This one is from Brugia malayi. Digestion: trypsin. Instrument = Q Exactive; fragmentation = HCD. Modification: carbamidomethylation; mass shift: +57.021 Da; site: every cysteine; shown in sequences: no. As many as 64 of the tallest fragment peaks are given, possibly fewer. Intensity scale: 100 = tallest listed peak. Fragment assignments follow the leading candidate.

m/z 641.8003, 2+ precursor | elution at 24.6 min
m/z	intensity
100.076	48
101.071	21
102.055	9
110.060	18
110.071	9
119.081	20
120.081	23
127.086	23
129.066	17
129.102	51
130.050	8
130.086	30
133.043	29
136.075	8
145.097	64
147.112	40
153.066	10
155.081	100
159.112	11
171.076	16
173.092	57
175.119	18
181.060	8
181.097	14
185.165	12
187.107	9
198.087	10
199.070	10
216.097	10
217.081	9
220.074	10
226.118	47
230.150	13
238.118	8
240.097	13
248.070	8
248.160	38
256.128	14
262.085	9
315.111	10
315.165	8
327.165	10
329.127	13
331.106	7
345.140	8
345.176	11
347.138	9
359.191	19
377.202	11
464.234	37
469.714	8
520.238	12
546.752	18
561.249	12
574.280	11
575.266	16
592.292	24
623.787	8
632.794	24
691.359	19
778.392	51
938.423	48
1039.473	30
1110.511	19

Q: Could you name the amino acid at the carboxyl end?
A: Lysine (K)

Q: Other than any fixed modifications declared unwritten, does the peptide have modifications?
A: Modifications to report: none.

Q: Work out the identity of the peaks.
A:
m/z 147.112: y1+ +K
m/z 248.160: y2+ +T
m/z 377.202: y3+ +E
m/z 464.234: y4+ +S
m/z 592.292: y5+ +Q
m/z 691.359: y6+ +V
m/z 778.392: y7+ +S
m/z 938.423: y8+ +C
m/z 469.714: y8++
m/z 1039.473: y9+ +T
m/z 520.238: y9++
m/z 1110.511: y10+ +A
m/z 173.092: b2+ +AT
m/z 345.176: b4+ +AT
m/z 129.102: y1-H2O+
m/z 130.086: y1-NH3+
m/z 230.150: y2-H2O+
m/z 359.191: y3-H2O+
m/z 574.280: y5-H2O+
m/z 575.266: y5-NH3+
m/z 546.752: y10-H2O++
m/z 155.081: b2-H2O+
m/z 226.118: b3-H2O+
m/z 327.165: b4-H2O+
m/z 145.097: a2+
m/z 632.794: precursor-H2O++
m/z 159.112: SV-CO internal
m/z 187.107: SV internal
m/z 198.087: QS-H2O internal
m/z 199.070: SE-H2O internal
m/z 216.097: QS internal
m/z 217.081: SE internal
m/z 220.074: CS-CO internal
m/z 248.070: CS internal
m/z 262.085: TC internal
m/z 315.165: SVQ internal
m/z 329.127: CSV-H2O internal
m/z 345.140: QSE internal
m/z 347.138: CSV internal
m/z 101.071: immonium Q
m/z 102.055: immonium E
m/z 133.043: immonium C(cam)

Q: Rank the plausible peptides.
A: ATATCSVQSETK (confident, 99%)

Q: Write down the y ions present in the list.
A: y1, y2, y3, y4, y5, y6, y7, y8, y9 and y10.

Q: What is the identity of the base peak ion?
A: You are looking at b2-H2O+ at m/z 155.081, which corresponds to the first 2 residues (AT), charge 1+ after loss of water.